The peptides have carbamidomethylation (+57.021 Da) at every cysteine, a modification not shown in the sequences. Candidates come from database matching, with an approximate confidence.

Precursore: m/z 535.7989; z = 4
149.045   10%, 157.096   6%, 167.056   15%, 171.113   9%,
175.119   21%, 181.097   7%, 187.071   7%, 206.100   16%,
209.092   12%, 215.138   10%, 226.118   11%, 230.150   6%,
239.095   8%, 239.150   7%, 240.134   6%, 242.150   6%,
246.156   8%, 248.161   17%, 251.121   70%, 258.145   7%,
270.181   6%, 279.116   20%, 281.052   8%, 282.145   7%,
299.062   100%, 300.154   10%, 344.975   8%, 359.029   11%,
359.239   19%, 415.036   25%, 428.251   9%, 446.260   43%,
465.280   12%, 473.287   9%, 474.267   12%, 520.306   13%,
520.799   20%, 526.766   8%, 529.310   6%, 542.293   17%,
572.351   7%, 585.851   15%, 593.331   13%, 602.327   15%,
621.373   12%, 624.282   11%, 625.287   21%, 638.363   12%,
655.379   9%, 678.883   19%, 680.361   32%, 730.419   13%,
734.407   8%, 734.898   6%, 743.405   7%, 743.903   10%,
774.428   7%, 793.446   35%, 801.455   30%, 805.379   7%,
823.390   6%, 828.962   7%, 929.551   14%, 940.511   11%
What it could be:
1. NKLEGLEDALQKAKQDLAR | confident, 99%
Error: +0.8 ppm
Matched intensity: 34%
Precursor neutral mass: 2139.166 Da
Stretches of unproven order: N1-G5
Identified fragments: 175.119 y1+; 246.156 y2+; 359.239 y3+; 474.267 y4+; 602.327 y5+; 730.419 y6+; 801.455 y7+; 929.551 y8+; 465.280 y8++; 529.310 y9++; 585.851 y10++; 621.373 y11++; 678.883 y12++; 743.405 y13++; 542.293 b5+; 655.379 b6+; 520.306 y9-H2O++; 520.799 y9-NH3++; 734.898 y13-NH3++; 940.511 y17-H2O++; 226.118 b2-NH3+; 282.145 int. LEG-H2O; 300.154 int. LEG; 428.251 int. KLEG; 743.903 y13++ isotope

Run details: The sample was taken from Homo sapiens. Proteins were digested with trypsin. Fragmentation = HCD.